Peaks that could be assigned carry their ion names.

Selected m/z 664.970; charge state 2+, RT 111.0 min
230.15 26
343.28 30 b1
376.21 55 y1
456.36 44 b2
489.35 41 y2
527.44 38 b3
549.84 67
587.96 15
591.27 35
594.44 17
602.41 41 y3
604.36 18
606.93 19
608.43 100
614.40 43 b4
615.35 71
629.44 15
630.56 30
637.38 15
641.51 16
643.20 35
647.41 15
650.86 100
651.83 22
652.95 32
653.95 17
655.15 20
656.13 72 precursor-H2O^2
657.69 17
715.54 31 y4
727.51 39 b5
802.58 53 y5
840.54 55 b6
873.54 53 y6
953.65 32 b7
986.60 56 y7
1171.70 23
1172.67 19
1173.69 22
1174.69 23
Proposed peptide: [+229.1629]-LLASLLIK[+229.1629]
How sure: 65%
Could also be: [+229.1629]-LLASILLK[+229.1629] 30%
I/L variants: identical fragment masses.
Precursor neutral mass: 1327.925 Da

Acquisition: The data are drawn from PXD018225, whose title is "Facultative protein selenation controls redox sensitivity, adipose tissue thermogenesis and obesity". This one is from Mus musculus. The protease here was trypsin. Mass spectrometer: LTQ Orbitrap Velos. Fragmentation method: CID. Expect fragment mass errors of up to 0.5 m/z.